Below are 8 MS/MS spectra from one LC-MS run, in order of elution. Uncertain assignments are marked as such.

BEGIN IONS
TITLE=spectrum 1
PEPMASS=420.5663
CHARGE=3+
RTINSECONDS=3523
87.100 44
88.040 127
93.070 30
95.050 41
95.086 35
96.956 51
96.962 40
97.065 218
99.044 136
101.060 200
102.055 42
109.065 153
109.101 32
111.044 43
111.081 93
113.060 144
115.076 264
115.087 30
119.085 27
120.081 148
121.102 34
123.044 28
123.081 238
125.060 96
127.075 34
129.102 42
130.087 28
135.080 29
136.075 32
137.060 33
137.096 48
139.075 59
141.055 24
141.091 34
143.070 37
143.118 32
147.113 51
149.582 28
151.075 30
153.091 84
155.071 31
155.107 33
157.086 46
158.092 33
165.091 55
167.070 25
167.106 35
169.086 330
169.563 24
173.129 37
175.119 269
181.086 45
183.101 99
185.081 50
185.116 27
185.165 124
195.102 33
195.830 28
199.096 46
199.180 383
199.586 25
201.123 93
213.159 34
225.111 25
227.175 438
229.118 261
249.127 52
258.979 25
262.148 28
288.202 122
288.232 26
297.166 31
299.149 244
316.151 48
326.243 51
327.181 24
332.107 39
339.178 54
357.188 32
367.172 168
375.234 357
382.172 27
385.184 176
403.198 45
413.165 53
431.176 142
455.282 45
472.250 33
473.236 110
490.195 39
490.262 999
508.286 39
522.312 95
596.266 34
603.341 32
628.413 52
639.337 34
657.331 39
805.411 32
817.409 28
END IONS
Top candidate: LLVESDIN[Deamidated]SIR, probability 99%
Elemental formula: C54H94N14O20
Precursor mass error: +0.1 ppm
Protein match: Keratin, type I cuticular Ha4 (KRT34, O76011)
Order not fixed by the main ion series: S5-D6
Peak annotations: 88.04 is immonium D | 102.06 is immonium E | 158.09 is y1-NH3 | 175.12 is y1 | 199.18 is a2 | 227.18 is b2 | 288.20 is y2 | 316.15 is internal-VES | 326.24 is b3 | 332.11 is internal-ESD | 375.23 is y3 | 431.18 is internal-VESD | 455.28 is b4 | 472.25 is y4-H2O | 473.24 is y4-NH3 | 490.26 is y4 | 603.34 is y5 | 639.34 is b6-H2O | 805.41 is y7

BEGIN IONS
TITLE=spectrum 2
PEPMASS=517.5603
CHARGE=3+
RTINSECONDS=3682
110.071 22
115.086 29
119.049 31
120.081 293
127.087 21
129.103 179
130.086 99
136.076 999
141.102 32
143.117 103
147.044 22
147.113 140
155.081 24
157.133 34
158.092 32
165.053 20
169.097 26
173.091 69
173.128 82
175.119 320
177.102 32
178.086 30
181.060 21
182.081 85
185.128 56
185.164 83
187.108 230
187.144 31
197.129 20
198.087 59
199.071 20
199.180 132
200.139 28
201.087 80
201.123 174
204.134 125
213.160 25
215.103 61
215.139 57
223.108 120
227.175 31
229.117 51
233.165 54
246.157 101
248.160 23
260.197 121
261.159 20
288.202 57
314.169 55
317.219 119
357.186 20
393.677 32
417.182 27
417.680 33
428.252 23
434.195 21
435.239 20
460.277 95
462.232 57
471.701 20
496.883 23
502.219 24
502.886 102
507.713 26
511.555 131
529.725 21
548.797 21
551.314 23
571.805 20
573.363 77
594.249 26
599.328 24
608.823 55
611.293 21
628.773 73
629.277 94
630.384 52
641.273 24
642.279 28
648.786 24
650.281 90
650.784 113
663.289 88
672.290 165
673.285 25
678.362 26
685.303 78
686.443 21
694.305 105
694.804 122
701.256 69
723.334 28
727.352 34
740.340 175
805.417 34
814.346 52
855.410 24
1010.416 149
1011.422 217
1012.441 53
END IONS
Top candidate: YSLENTLTESEAR + a calcium ion in place of two protons (+37.947 Da) (site open), probability 90%
Protein match: Keratin, type I cuticular Ha3-II (KRT33B, Q14525)
Peak annotations: 136.08 is immonium Y | 158.09 is y1-NH3 | 175.12 is y1 | 223.11 is a2 | 246.16 is y2 | 357.19 is y3-H2O | 434.20 is y11+++ | 462.23 is y4 | 511.56 is prec-H2O+++ | 594.25 is y10++ | 642.28 is y11-NH3++ | 650.78 is y11++ | 685.30 is y12-H2O++ | 694.31 is y12++ | 694.80 is y12++ 13C | 805.42 is y7

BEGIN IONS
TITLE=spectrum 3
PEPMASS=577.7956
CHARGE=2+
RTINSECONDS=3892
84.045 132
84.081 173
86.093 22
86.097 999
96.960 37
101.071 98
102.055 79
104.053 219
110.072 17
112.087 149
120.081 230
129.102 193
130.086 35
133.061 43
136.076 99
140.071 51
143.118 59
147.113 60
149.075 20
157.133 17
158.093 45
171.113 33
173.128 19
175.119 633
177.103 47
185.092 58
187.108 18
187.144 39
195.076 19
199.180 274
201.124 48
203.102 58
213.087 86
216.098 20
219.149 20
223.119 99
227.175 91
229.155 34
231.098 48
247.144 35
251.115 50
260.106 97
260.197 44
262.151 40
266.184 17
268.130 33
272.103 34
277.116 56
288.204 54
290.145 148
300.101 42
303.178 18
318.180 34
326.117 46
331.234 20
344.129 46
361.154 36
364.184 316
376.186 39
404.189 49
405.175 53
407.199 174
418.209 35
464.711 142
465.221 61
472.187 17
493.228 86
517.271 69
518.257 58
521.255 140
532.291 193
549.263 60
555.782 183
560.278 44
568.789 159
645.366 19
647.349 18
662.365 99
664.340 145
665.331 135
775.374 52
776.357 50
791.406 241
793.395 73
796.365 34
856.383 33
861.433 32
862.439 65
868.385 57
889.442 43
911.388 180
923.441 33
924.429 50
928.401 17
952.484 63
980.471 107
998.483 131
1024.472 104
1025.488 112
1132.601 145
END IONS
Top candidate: ILDELTLC[Carbamidomethyl]R plus a sodium ion in place of a proton (+21.982 Da), site not determined, probability 90%
Peak annotations: 84.05 is immonium E-H2O | 86.10 is immonium L/I | 102.06 is immonium E | 112.09 is immonium R-NH3 | 158.09 is y1-NH3 | 175.12 is y1 | 199.18 is a2 | 227.18 is b2 | 364.18 is b3 | 464.71 is y7++ | 493.23 is b4 | 521.26 is y8++ | 568.79 is prec-H2O++ | 662.37 is y5 | 791.41 is y6 | 911.39 is y7-NH3 | 980.47 is b8 | 1024.47 is y8-NH3

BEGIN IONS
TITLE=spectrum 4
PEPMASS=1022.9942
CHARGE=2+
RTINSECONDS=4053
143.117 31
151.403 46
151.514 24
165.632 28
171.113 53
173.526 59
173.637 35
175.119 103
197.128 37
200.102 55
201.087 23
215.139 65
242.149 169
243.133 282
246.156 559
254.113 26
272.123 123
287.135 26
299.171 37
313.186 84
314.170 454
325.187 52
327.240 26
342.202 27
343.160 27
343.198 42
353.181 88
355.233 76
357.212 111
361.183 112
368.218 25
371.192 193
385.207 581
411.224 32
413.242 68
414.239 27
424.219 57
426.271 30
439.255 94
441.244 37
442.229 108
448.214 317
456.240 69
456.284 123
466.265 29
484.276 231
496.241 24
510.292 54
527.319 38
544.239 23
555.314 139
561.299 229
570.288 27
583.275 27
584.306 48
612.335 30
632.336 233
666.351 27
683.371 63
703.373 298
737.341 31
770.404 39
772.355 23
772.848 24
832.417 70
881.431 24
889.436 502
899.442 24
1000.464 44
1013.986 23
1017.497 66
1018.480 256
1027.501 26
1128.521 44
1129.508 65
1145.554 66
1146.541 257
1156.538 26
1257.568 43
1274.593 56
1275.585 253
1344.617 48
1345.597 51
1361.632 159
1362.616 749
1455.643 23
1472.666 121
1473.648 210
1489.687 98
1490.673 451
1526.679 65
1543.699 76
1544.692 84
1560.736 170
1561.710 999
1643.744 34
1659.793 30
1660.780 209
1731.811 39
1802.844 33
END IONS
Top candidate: LEAAVAQSEQQ[Deamidated]GEAALSDAR, probability 95%
Elemental formula: C83H137N25O35
Precursor mass error: +1.4 ppm
Order not fixed by the main ion series: L1-E2
Peak annotations: 143.12 is internal-AV-CO | 171.11 is internal-AV | 175.12 is y1 | 200.10 is internal-AQ | 201.09 is internal-EA | 215.14 is a2 | 242.15 is internal-AAV | 243.13 is b2 | 246.16 is y2 | 254.11 is internal-EAA-H2O | 272.12 is internal-EAA | 287.14 is internal-AQS | 299.17 is internal-VAQ | 313.19 is internal-AAVA | 314.17 is b3 | 343.20 is internal-AALS | 357.21 is a4 | 361.18 is y3 | 371.19 is internal-EAAV | 385.21 is b4 | 448.21 is y4 | 456.28 is a5 | 466.27 is b5-H2O | 484.28 is b5 | 527.32 is a6 | 555.31 is b6 | 561.30 is y5 | 632.34 is y6 | 666.35 is b7-NH3 | 683.37 is b7 | 703.37 is y7 | 770.40 is b8 | 772.36 is y15-H2O++ | 772.85 is y15-NH3++ | 832.42 is y8 | 881.43 is b9-H2O | 889.44 is y9 | 899.44 is b9 | 1000.46 is y10-H2O | 1013.99 is prec-H2O++ | 1018.48 is y10 | 1027.50 is b10 | 1128.52 is y11-H2O | 1129.51 is y11-NH3 | 1146.54 is y11 | 1156.54 is b11 | 1257.57 is y12-H2O | 1275.59 is y12 | 1345.60 is y13-NH3 | 1362.62 is y13 | 1472.67 is y14-H2O | 1473.65 is y14-NH3 | 1490.67 is y14 | 1543.70 is y15-H2O | 1544.69 is y15-NH3 | 1561.71 is y15 | 1643.74 is y16-NH3 | 1660.78 is y16 | 1731.81 is y17 | 1802.84 is y18

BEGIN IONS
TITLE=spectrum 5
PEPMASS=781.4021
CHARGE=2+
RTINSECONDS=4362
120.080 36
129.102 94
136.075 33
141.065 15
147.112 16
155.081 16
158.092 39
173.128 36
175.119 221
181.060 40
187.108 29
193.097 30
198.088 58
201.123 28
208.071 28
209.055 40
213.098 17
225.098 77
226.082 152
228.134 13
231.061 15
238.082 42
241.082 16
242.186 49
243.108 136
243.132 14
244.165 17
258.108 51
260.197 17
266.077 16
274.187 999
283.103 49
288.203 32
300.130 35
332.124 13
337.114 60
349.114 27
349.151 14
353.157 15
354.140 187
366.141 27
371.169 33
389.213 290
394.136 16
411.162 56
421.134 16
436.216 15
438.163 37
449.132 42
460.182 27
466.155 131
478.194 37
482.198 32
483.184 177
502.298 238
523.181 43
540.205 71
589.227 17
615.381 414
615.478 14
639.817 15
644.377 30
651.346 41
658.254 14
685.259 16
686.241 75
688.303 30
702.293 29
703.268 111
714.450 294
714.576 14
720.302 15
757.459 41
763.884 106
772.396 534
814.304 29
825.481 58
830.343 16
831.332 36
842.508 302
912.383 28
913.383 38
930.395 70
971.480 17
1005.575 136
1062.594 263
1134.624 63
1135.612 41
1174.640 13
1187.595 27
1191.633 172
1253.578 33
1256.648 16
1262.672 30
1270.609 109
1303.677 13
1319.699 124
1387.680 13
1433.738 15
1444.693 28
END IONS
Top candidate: QNQE[Carbamidomethyl]YQVLLDVR, probability 45%; else something else, probability 55%
Peak annotations: 136.08 is immonium Y | 158.09 is y1-NH3 | 175.12 is y1 | 225.10 is b2-H2O | 226.08 is b2-NH3 | 228.13 is internal-QV | 243.11 is b2 | 274.19 is y2 | 353.16 is b3-H2O | 354.14 is b3-NH3 | 371.17 is b3 | 389.21 is y3 | 460.18 is internal-QE[Carbamidomethyl]Y-H2O | 478.19 is internal-QE[Carbamidomethyl]Y | 502.30 is y4 | 540.21 is b4-NH3 | 615.38 is y5 | 651.35 is y10-H2O++ | 703.27 is b5-NH3 | 714.45 is y6 | 772.40 is prec-H2O++ | 825.48 is y7-NH3 | 830.34 is b6-H2O | 831.33 is b6-NH3 | 842.51 is y7 | 930.40 is b7-NH3 | 1005.58 is y8 | 1191.63 is y9 | 1270.61 is b10-H2O | 1319.70 is y10 | 1387.68 is b11 | 1433.74 is y11

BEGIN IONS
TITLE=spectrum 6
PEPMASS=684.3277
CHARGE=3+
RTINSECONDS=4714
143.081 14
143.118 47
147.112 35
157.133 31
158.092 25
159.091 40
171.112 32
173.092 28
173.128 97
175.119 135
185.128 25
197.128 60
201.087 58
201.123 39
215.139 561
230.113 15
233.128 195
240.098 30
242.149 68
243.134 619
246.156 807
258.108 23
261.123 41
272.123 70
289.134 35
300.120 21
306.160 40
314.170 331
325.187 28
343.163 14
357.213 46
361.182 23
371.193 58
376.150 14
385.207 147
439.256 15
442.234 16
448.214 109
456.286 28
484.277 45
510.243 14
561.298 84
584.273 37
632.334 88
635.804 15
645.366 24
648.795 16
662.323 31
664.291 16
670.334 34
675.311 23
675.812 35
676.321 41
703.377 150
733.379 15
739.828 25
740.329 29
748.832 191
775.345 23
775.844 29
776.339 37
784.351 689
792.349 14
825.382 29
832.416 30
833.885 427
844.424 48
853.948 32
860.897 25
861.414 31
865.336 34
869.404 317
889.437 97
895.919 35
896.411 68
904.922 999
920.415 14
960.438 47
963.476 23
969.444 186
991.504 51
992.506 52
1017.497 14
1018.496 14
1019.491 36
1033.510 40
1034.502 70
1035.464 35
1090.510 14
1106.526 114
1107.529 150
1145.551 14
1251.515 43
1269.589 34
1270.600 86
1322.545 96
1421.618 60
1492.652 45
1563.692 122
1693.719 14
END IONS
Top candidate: LEAAVAEAEQQGEAALSDAR, carrying a sodium ion in place of a proton (+21.982 Da) at an undetermined site, probability 90%
Protein match: Keratin, type II cuticular Hb5 (KRT85, P78386)
Peak annotations: 143.08 is internal-AA | 143.12 is internal-AV-CO | 157.13 is internal-AL-CO | 158.09 is y1-NH3 | 171.11 is internal-AV | 173.09 is internal-EA-CO | 173.13 is internal-LS-CO | 175.12 is y1 | 185.13 is internal-AL | 201.09 is internal-EA | 201.12 is internal-LS | 215.14 is a2 | 240.10 is internal-GEA-H2O | 242.15 is internal-AAV | 243.13 is b2 | 246.16 is y2 | 258.11 is internal-GEA | 272.12 is internal-EAA | 314.17 is b3 | 357.21 is a4 | 361.18 is y3 | 371.19 is internal-EAAV | 385.21 is b4 | 448.21 is y4 | 484.28 is b5 | 561.30 is y5 | 632.33 is y6 | 648.80 is y12++ | 675.31 is y13-H2O++ | 675.81 is y13-H2O++ 13C | 703.38 is y7 | 739.83 is y14-H2O++ | 740.33 is y14-H2O++ 13C | 748.83 is y14++ | 775.35 is y15-H2O++ | 775.84 is y15-NH3++ | 784.35 is y15++ | 832.42 is y8 | 833.89 is y16++ | 860.90 is y17-NH3++ | 869.40 is y17++ | 889.44 is y9 | 895.92 is y18-H2O++ | 896.41 is y18-NH3++ | 904.92 is y18++ | 960.44 is y19-H2O++ | 969.44 is y19++ | 1017.50 is y10 | 1018.50 is y10 13C | 1145.55 is y11

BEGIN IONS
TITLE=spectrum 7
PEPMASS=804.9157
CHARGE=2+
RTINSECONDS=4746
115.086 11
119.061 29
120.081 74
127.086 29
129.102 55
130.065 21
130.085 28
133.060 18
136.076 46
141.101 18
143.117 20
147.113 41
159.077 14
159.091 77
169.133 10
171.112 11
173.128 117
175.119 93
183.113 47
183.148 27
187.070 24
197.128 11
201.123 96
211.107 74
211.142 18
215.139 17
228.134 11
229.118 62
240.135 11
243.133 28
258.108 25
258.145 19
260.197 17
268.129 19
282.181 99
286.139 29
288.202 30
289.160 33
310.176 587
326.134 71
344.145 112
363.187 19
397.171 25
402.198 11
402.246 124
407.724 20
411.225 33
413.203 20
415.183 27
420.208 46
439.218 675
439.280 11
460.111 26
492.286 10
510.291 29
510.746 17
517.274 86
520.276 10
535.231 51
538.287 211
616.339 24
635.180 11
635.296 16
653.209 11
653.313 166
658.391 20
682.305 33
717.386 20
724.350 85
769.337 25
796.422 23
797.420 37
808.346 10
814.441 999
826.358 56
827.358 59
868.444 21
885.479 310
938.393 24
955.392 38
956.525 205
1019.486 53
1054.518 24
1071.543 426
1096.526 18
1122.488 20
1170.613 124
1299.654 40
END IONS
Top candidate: LN[Ammonia-loss]VEVDAAPTVDLNR, probability 70%; else something else, probability 30%
Peak annotations: 159.08 is internal-DA-CO | 173.13 is internal-TV-CO | 175.12 is y1 | 183.11 is a2 | 187.07 is internal-DA | 201.12 is internal-TV | 211.11 is b2 | 228.13 is internal-LN | 229.12 is internal-VE | 240.14 is internal-AAP | 258.11 is internal-DAA | 282.18 is a3 | 286.14 is internal-VDA | 289.16 is y2 | 310.18 is b3 | 326.13 is internal-N[Ammonia-loss]VE | 344.15 is internal-EVD | 402.25 is y3 | 407.72 is y7++ | 411.23 is a4 | 413.20 is internal-PTVD | 415.18 is internal-EVDA | 439.22 is b4 | 510.29 is a5 | 517.27 is y4 | 520.28 is b5-H2O | 538.29 is b5 | 616.34 is y5 | 635.30 is b6-H2O | 653.31 is b6 | 717.39 is y6 | 724.35 is b7 | 797.42 is y7-NH3 | 814.44 is y7 | 868.44 is y8-NH3 | 885.48 is y8 | 1054.52 is y10-NH3 | 1071.54 is y10 | 1170.61 is y11 | 1299.65 is y12

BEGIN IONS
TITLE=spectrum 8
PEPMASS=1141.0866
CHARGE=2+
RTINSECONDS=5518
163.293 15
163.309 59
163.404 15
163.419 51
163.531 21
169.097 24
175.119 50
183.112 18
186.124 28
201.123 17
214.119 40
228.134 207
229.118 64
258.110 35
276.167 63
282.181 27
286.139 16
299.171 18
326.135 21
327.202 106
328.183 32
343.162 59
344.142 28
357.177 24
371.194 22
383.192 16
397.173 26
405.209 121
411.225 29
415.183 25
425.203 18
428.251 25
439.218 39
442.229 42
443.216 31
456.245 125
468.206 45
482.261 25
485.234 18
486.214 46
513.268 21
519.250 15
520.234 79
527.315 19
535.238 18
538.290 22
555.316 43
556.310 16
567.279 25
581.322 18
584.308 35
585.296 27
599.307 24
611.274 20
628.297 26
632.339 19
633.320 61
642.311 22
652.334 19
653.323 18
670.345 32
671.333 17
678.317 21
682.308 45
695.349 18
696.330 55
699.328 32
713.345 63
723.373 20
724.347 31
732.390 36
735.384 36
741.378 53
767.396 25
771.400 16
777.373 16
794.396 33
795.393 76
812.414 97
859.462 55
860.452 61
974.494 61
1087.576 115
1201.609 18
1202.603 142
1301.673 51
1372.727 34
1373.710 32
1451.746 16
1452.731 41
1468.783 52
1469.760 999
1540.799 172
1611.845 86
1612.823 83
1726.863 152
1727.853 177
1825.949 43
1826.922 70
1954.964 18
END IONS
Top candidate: LNVEVDAAPAVDLNQVLN[Deamidated]ETR, probability 98%
Elemental formula: C97H161N27O36
Precursor mass error: -0.5 ppm
Protein match: Keratin, type I cuticular Ha3-II (KRT33B, Q14525)
Order not fixed by the main ion series: L1-N2
Peak annotations: 169.10 is internal-AP | 175.12 is y1 | 186.12 is internal-NV-CO | 201.12 is internal-VE-CO | 214.12 is internal-NV | 228.13 is b2 | 229.12 is internal-VE | 258.11 is internal-DAA | 276.17 is y2 | 286.14 is internal-VDA | 327.20 is b3 | 343.16 is internal-NVE | 357.18 is internal-VDAA | 383.19 is internal-PAVD | 405.21 is y3 | 415.18 is internal-EVDA | 428.25 is a4 | 439.22 is b4-NH3 | 442.23 is internal-NVEV | 443.22 is internal-VEVD | 456.25 is b4 | 520.23 is y4 | 527.32 is a5 | 538.29 is b5-NH3 | 555.32 is b5 | 633.32 is y5 | 652.33 is b6-H2O | 653.32 is b6-NH3 | 670.35 is b6 | 723.37 is b7-H2O | 724.35 is b7-NH3 | 732.39 is y6 | 735.38 is y13++ | 741.38 is b7 | 794.40 is b8-H2O | 795.39 is b8-NH3 | 812.41 is b8 | 860.45 is y7 | 974.49 is y8 | 1087.58 is y9 | 1202.60 is y10 | 1301.67 is y11 | 1372.73 is y12 | 1451.75 is y13-H2O | 1452.73 is y13-NH3 | 1469.76 is y13 | 1540.80 is y14 | 1611.85 is y15 | 1726.86 is y16 | 1727.85 is y16 13C | 1825.95 is y17 | 1954.96 is y18

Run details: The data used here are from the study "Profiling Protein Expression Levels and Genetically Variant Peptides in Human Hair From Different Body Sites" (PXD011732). Species of origin: Homo sapiens. Protease for the digest: trypsin. Recorded with HCD fragmentation (instrument: Q Exactive).